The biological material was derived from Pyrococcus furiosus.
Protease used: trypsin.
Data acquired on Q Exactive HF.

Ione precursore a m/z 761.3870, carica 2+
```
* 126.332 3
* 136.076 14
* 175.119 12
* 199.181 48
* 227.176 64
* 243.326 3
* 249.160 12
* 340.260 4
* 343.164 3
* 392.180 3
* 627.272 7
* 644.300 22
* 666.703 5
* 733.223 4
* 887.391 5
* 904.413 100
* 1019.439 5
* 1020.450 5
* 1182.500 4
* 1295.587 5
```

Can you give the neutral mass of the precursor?
M = (m/z − 1.00728) × 2 = 1520.759 Da.

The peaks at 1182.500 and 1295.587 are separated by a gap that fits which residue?
A difference of 113.087 is observed; it matches leucine or isoleucine (L/I), residue mass 113.084.

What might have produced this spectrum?
LLLYDPYPNEER [99%]

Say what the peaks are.
136.076 (immonium Y), 175.119 (y1), 199.181 (a2), 227.176 (b2), 340.260 (b3), 392.180 (internal LYD), 627.272 (y5-NH3), 644.300 (y5), 887.391 (y7-NH3), 904.413 (y7), 1019.439 (y8), 1020.450 (y8 13C), 1182.500 (y9), 1295.587 (y10)

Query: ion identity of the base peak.
mz=904.413; ion=y7; description=the last 7 residues (PYPNEER), charge 1+